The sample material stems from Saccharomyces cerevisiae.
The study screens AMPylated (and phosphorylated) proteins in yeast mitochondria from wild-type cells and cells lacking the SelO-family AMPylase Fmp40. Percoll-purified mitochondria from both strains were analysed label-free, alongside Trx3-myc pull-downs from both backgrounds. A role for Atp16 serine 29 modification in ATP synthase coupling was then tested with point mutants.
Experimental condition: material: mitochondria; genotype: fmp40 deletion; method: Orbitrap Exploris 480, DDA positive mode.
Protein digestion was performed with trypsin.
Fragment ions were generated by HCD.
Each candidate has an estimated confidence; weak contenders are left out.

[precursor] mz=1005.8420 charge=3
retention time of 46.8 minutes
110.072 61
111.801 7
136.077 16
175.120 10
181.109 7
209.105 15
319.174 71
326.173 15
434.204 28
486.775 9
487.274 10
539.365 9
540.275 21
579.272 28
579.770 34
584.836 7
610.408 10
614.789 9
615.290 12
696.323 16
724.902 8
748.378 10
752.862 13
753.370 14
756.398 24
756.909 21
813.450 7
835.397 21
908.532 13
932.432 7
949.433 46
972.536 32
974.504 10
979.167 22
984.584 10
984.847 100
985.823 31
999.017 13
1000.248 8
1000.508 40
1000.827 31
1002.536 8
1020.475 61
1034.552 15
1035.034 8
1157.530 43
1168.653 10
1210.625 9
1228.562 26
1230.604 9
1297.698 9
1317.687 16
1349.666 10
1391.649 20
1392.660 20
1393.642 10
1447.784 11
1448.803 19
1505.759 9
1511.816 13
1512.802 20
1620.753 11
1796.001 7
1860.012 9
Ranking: {"RLGVIAM(ox)NTPVEVDIYAHANSTNVN(deam)GSR": 0.99}
Modifications: oxidation on M7 and deamidation on N25
Chemical formula: C127H207N39O44S
Precursor error: +5.4 ppm
Bonds covered: 15 of 27
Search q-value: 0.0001
Taxon: Saccharomyces cerevisiae
Stretches of unproven order: R1-I5, M7-T9, P10-V11, V13-D14, S21-V24, G26-S27
Fragment matches:
110.072 → imm. H
136.077 → imm. Y
175.120 → y1
181.109 → int(AH-CO)
209.105 → int(AH)
319.174 → y3
326.173 → int(PVE)
434.204 → y4
486.775 → b9++
487.274 → b9++ iso1
539.365 → b5
579.272 → y11++
579.770 → y11++ iso1
584.836 → b11++
610.408 → b6
614.789 → y12++
615.290 → y12++ iso1
696.323 → y13++
752.862 → y14++
753.370 → y14++ iso1
756.398 → b14++
835.397 → y8
908.532 → b9-CH4SO
949.433 → y9
972.536 → b9
1020.475 → y10
1157.530 → y11
1168.653 → b11
1228.562 → y12
1297.698 → b12
1391.649 → y13
1392.660 → y13 iso1
1511.816 → b14